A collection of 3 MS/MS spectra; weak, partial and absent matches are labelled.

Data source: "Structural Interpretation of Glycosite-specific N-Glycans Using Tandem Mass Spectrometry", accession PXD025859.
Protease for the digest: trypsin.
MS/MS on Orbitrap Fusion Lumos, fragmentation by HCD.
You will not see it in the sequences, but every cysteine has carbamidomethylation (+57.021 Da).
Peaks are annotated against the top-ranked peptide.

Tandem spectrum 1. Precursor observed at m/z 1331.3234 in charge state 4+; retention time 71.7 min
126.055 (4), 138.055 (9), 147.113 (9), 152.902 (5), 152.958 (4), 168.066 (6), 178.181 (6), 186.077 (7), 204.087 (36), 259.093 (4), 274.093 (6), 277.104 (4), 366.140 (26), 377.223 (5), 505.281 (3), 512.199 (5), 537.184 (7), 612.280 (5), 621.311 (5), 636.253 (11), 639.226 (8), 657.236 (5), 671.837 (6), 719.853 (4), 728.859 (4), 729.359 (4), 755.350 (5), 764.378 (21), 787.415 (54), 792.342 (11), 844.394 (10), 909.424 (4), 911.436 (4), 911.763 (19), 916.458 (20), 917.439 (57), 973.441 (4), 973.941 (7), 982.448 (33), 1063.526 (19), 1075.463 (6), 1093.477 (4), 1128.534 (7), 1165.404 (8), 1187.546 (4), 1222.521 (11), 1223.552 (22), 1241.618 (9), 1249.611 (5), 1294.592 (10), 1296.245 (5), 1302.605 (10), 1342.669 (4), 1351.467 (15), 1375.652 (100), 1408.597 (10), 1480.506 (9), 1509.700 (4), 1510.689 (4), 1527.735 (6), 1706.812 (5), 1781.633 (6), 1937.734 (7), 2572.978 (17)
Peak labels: -
Potential peptides: no confident match

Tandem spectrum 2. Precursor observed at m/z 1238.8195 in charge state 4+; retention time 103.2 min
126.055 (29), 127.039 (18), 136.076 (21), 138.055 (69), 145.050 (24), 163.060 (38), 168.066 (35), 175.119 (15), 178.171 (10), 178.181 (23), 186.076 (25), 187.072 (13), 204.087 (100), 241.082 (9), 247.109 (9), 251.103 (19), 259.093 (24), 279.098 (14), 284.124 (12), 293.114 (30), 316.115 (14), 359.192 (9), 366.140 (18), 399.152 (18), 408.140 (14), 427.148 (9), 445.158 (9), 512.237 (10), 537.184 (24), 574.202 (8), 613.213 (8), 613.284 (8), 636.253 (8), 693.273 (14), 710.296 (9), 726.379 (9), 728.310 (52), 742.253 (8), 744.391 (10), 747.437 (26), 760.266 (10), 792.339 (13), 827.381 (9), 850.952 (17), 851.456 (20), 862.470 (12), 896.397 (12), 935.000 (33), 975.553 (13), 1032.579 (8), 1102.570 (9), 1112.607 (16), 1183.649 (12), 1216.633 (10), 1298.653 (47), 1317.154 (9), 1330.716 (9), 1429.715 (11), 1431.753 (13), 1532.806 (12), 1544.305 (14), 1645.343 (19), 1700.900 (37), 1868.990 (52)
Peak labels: -
Potential peptides: no confident match

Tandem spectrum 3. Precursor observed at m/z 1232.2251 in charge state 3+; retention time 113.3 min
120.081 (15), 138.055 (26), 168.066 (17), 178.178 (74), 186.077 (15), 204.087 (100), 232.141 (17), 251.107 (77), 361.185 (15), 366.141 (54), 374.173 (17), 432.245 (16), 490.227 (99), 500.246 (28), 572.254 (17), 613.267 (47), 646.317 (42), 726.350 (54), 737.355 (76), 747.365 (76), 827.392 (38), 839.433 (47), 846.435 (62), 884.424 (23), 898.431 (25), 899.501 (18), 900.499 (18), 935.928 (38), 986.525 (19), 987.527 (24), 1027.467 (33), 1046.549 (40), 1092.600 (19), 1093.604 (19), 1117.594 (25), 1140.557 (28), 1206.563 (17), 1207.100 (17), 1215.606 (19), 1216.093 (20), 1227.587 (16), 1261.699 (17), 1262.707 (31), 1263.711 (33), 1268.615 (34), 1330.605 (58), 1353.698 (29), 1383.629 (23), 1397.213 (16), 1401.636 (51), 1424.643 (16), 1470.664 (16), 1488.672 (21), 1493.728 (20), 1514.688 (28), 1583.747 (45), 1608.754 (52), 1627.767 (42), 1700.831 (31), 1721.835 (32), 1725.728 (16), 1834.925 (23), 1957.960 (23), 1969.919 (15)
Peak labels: -
Potential peptides: none found